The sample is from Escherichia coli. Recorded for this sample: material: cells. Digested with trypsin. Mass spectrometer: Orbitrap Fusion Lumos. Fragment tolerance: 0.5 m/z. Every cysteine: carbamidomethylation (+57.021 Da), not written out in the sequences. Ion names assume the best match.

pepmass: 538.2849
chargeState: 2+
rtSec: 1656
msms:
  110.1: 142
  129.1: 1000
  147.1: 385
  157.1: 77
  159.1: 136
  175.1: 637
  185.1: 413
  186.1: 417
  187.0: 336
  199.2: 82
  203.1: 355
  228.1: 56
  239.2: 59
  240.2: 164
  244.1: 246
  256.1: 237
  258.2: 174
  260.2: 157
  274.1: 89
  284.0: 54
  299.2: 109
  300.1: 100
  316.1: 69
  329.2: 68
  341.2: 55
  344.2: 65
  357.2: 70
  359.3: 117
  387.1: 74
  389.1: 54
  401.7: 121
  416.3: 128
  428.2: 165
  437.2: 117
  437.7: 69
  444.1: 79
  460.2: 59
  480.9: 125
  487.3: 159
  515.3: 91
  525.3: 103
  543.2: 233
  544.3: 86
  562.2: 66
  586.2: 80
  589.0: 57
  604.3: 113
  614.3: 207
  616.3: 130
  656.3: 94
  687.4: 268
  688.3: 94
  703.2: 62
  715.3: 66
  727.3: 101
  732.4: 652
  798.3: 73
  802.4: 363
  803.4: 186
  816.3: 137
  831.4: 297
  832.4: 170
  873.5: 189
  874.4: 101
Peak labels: [(147.1, "y1 +K"), (260.2, "y2 +I"), (359.3, "y3 +V"), (487.3, "y4 +K"), (616.3, "y5 +E"), (687.4, "y6 +A"), (344.2, "y6++"), (802.4, "y7 +D"), (401.7, "y7++"), (873.5, "y8 +A"), (437.2, "y8++"), (480.9, "y9++ +S"), (203.1, "b2 +DS"), (274.1, "b3 +A"), (389.1, "b4 +D"), (460.2, "b5 +A"), (589.0, "b6 +E"), (816.3, "b8 +KV"), (129.1, "y1-H2O"), (341.2, "y3-H2O"), (185.1, "b2-H2O"), (256.1, "b3-H2O"), (798.3, "b8-H2O"), (175.1, "a2"), (688.3, "y6 M+1"), (803.4, "y7 M+1"), (874.4, "y8 M+1")]
Shortlist: {"DSADAEKVIK": "secure"}
Modifications: none
Molecular formula: C45H78N12O18
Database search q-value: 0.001
Source protein: Isocitrate dehydrogenase [NADP] (icd, P08200)
Species: Escherichia coli
Precursor neutral mass: 1074.555 Da
Cleavage: one end was not made by the enzyme